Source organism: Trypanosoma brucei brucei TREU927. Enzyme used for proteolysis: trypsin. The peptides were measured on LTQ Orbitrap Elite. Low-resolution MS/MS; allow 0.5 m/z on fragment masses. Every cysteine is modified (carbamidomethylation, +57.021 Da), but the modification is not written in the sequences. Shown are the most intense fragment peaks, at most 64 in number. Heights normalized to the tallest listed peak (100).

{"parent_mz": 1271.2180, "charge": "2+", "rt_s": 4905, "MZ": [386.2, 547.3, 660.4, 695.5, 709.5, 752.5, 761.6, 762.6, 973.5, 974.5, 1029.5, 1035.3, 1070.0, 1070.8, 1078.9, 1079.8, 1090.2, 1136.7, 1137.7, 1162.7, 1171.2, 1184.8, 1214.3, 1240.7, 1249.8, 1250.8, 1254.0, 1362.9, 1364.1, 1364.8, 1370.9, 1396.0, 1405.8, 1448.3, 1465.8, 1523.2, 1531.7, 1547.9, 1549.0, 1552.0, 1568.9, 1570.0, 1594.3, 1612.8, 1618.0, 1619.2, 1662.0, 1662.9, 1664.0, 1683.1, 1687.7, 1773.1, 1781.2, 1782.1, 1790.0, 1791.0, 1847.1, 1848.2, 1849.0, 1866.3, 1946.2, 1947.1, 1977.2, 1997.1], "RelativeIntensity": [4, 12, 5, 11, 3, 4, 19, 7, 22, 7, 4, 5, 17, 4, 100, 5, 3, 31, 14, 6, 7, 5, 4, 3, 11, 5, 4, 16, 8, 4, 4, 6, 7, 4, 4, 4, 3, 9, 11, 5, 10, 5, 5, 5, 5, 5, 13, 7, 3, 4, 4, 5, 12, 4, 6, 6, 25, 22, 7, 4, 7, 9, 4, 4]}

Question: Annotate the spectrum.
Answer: y5 547.3, y6 +L 660.4, y7 +T 761.6, y10 +YLV 1136.7, y11 +L 1249.8, y12 +L 1362.9, y14 +GQ 1547.9, y15 +N 1662.0, y16 +Q 1790.0, y17 +G 1847.1, y18 +V 1946.2, y20(2+) +PI 1078.9, b4 386.2, b7 +PIV 695.5, b8 +G 752.5, b14 1405.8, b15 +Y 1568.9, b17 +LV 1781.2, y16-NH3 1773.1, b12-NH3 1162.7, b19-H2O 1977.2, y9 or y18(2+) 973.5, y7 iso1 762.6, y10 iso1 1137.7, y11 iso1 1250.8, y12 iso1 1364.1, b15 iso1 1570.0, y15 iso1 1662.9, b17 iso1 1782.1, y16 iso1 1791.0, y17 iso1 1848.2, y18 iso1 1947.1

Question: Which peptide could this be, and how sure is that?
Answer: TANVPIVGQNGQLLYLVTLSDVVK [very high, 99%]

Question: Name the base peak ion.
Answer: m/z 1078.9 is identified as y20(2+), representing the last 20 residues (PIVGQNGQLLYLVTLSDVVK), charge 2+.

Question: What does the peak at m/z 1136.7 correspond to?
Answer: The ion y10 gives the peak at m/z 1136.7; it corresponds to the last 10 residues (YLVTLSDVVK), charge 1+.

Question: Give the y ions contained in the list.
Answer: y5, y6, y7, y10, y11, y12, y14, y15, y16, y17, y18 and y20.